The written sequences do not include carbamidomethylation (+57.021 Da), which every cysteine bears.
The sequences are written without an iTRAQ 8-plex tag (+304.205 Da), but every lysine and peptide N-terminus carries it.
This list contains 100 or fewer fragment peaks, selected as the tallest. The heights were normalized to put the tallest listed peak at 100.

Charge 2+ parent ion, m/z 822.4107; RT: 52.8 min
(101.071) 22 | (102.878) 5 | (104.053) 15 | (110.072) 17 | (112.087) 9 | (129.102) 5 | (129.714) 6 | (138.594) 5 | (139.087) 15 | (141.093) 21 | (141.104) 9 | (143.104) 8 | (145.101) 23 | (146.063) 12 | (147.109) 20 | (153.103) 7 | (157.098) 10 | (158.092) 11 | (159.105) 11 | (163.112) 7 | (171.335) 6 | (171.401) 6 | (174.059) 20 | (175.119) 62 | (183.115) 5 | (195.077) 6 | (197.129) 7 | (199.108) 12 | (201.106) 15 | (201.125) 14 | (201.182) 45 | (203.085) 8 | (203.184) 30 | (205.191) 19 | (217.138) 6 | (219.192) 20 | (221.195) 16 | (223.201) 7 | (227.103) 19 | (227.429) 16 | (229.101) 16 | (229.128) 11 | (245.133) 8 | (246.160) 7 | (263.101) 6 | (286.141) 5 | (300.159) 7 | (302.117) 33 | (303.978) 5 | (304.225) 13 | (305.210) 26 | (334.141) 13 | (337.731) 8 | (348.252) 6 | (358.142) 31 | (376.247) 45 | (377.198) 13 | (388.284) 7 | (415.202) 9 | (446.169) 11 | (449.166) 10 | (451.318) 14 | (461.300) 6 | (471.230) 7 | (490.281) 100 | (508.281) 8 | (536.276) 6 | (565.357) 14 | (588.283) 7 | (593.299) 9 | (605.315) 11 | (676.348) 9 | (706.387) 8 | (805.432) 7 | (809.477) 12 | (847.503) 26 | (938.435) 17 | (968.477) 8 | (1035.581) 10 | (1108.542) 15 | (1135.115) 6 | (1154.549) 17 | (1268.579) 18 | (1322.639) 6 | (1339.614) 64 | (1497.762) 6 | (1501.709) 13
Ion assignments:
- 490.281: y4+
- 175.119: y1+
- 376.247: b1+
- 1268.579: y11+
- 1154.549: b8+
- 938.435: y8+
- 104.053: M immonium
- 1108.542: y10+
- 334.141: int N[Deamidated]FA
- 377.198: y3+
- 605.315: y5+
- 229.128: y2-NH3+
- 446.169: int CGLN[Deamidated]
- 158.092: y1-NH3+
- 449.166: int N[Deamidated]FAD
- 593.299: b3+
- 112.087: R-NH3 immonium
- 676.348: y6+
- 706.387: b4+
- 968.477: b6+
- 508.281: a2+
- 246.160: y2+
- 588.283: y5-NH3+
- 536.276: b2+
- 348.252: a1+
- 286.141: int GLN[Deamidated]
Best candidate: ACGLN[Deamidated]FADLMAR (probable)
Chemical formula: C63[13C]7H114N19[15N]O21S2; Calculated monoisotopic mass: 1642.8114 Da; Bond coverage: 10 of 11; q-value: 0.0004; Taxon: Capra hircus; Neutral mass: 1642.807 Da; Residues the ladder does not order: N5-F6

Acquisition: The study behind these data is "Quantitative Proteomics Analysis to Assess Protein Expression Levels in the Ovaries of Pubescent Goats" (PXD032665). Species sampled: Capra hircus. Conditions of this sample: strain: Anhui white goat; material: ovary; itraq mix: prepubertal and pubertal ovaries. Protease: trypsin. Instrument of acquisition: Q Exactive HF.